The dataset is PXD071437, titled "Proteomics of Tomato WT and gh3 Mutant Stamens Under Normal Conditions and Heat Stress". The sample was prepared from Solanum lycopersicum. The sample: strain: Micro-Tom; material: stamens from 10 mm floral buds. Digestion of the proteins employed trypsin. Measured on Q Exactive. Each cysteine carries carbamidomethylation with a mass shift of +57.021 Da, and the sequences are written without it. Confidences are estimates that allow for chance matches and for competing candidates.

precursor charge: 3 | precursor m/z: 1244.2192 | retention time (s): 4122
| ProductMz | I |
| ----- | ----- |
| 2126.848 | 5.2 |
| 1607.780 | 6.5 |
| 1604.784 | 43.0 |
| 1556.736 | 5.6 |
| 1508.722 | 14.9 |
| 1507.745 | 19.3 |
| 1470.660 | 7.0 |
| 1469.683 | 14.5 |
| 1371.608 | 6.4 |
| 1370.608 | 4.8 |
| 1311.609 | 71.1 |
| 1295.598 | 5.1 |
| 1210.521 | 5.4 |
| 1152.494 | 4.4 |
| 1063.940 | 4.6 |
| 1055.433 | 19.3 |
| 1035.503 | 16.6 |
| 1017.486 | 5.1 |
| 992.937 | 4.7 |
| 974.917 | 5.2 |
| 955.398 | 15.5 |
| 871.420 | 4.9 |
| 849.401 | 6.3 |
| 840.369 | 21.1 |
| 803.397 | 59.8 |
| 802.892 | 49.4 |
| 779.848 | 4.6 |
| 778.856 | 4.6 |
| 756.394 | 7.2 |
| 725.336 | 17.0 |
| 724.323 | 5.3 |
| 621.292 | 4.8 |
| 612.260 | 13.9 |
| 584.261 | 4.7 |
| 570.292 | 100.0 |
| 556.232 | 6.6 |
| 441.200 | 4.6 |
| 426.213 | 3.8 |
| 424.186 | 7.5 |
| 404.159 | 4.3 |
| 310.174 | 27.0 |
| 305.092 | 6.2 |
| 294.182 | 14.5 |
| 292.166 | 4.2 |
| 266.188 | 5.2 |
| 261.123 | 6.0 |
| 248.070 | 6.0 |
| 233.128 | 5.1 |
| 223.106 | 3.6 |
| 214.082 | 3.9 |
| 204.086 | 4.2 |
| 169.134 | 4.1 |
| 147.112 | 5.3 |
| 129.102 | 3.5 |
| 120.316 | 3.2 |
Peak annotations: y1+ +K (147.112); y2+ +Y (310.174); y4+ +PY (570.292); y6+ +SV (756.394); y7+ +D (871.420); y11+ (1311.609); y13+ +PV (1507.745); y14+ +P (1604.784); y14++ (802.892); b2+ +SC (248.070); b3+ +G (305.092); b4+ +V (404.159); b6+ +AH (612.260); b7+ +I (725.336); b8+ +D (840.369); b9+ +D (955.398); b12++ +KGT (621.292); b13+ +E (1370.608); b14+ +V (1469.683); b15++ +S (778.856); b19+ (2126.848); b19++ (1063.940); b22++ +PPV (1210.521); y1-H2O+ (129.102); y2-H2O+ (292.166); b18-H2O++ (974.917); b19-NH3++ (1055.433); b21-NH3++ (1152.494); a6+ (584.261); int. PY-CO (233.128); int. PY (261.123); int. PPV (294.182); int. PYY (424.186); int. PDDI (441.200); y14++ iso1 (803.397); b13+ iso1 (1371.608)
Match: SCGVAHIDDKGTEVSYSCCPPVPDDIDSVPYYK, probability 0.99
PTMs: only the fixed ones; Formula: C160H240N40O57S3; Calculated mass: 3729.6273 Da; Precursor error: +2.3 ppm; Explained intensity: 84%; Cleavages seen: 19 of 32; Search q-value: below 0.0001; Neutral mass: 3729.636 Da; Order taken from the database: S1-C2, A5-H6, K10-T12, Y16-C19, P21-V22, P23-I26, S28-V29, P30-Y31